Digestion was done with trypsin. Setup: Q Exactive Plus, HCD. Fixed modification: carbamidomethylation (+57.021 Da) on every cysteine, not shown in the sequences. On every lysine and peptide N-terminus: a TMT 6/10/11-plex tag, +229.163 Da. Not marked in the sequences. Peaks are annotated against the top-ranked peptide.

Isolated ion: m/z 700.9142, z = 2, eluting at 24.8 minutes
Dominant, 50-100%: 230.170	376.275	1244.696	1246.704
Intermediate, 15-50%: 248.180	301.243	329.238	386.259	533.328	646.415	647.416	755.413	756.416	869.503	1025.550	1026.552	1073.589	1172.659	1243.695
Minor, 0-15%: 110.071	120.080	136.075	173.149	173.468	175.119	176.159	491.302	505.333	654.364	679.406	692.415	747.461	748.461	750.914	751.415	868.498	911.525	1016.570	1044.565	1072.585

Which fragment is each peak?
376.275 y1, 491.302 y2, 654.364 y3, 755.413 y4, 868.498 y5, 1072.585 y7, 329.238 b1, 386.259 b2, 533.328 b3, 646.415 b4, 747.461 b5, 1025.550 b7, 301.243 a1, 505.333 a3, 120.080 Imm-F, 136.075 Imm-Y, 230.170 whole tag

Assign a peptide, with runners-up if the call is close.
VGFITYDK
Confidence: 99%

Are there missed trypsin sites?
There are none.

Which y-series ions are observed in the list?
y1, y2, y3, y4, y5 and y7.

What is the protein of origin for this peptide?
Putative ER to golgi transport protein (CTHT_0017030, G0S2F3, Chaetomium thermophilum), residues 403 to 410.